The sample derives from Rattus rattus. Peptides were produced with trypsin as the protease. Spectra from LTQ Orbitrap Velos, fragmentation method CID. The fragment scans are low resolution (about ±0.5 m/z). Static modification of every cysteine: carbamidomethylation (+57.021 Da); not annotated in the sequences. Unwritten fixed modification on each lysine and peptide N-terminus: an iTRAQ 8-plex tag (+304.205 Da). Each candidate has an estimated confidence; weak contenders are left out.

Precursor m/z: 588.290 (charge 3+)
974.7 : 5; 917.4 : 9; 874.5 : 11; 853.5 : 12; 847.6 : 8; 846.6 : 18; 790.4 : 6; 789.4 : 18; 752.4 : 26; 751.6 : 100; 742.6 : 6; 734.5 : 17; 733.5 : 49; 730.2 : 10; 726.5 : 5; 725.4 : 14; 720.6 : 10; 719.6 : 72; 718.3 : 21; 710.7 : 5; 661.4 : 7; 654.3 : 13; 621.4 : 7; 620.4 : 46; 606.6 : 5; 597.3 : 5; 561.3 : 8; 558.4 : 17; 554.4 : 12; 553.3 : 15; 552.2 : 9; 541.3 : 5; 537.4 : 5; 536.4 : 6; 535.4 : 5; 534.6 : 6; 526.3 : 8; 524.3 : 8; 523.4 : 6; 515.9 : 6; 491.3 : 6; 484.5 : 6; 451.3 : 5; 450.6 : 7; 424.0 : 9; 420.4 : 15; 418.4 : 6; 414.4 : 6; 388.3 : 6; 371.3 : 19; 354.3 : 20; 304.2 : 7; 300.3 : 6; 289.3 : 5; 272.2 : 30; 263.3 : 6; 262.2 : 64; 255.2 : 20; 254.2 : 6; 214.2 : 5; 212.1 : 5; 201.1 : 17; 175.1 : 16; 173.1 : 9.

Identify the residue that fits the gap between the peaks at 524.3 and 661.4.
A difference of 137.1 is observed; it matches histidine (H), residue mass 137.1.

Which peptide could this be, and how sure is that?
1) DAELIQAGHM(+15.99)DSR - fairly confident, 90%

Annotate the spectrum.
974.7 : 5 [b6]; 917.4 : 9 [y8]; 874.5 : 11 [n/a]; 853.5 : 12 [n/a]; 847.6 : 8 [b5 isotope]; 846.6 : 18 [b5]; 790.4 : 6 [y7 isotope]; 789.4 : 18 [y7]; 752.4 : 26 [n/a]; 751.6 : 100 [b11(2+)]; 742.6 : 6 [n/a]; 734.5 : 17 [b4 isotope]; 733.5 : 49 [b4]; 730.2 : 10 [n/a]; 726.5 : 5 [n/a]; 725.4 : 14 [n/a]; 720.6 : 10 [n/a]; 719.6 : 72 [n/a]; 718.3 : 21 [y6]; 710.7 : 5 [n/a]; 661.4 : 7 [y5]; 654.3 : 13 [n/a]; 621.4 : 7 [n/a]; 620.4 : 46 [b3 or b9(2+)]; 606.6 : 5 [n/a]; 597.3 : 5 [n/a]; 561.3 : 8 [n/a]; 558.4 : 17 [n/a]; 554.4 : 12 [n/a]; 553.3 : 15 [n/a]; 552.2 : 9 [b8(2+)]; 541.3 : 5 [n/a]; 537.4 : 5 [n/a]; 536.4 : 6 [n/a]; 535.4 : 5 [n/a]; 534.6 : 6 [n/a]; 526.3 : 8 [n/a]; 524.3 : 8 [y4]; 523.4 : 6 [b7(2+)]; 515.9 : 6 [y9(2+)]; 491.3 : 6 [b2]; 484.5 : 6 [n/a]; 451.3 : 5 [n/a]; 450.6 : 7 [n/a]; 424.0 : 9 [b5(2+)]; 420.4 : 15 [b1]; 418.4 : 6 [n/a]; 414.4 : 6 [n/a]; 388.3 : 6 [n/a]; 371.3 : 19 [n/a]; 354.3 : 20 [n/a]; 304.2 : 7 [n/a]; 300.3 : 6 [n/a]; 289.3 : 5 [n/a]; 272.2 : 30 [n/a]; 263.3 : 6 [n/a]; 262.2 : 64 [y2]; 255.2 : 20 [n/a]; 254.2 : 6 [n/a]; 214.2 : 5 [n/a]; 212.1 : 5 [n/a]; 201.1 : 17 [n/a]; 175.1 : 16 [y1]; 173.1 : 9 [n/a].

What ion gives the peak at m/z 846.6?
At m/z 846.6 the ion is b5, which denotes the first 5 residues (DAELI), charge 1+.

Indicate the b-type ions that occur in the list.
b1, b2, b4, b5, b6, b7, b8 and b11.

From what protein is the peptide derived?
Bromodomain containing 8 (Brd8, A0A8I6ATL0, Rattus norvegicus), residues 125 to 137.

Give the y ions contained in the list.
y1, y2, y4, y5, y6, y7, y8 and y9.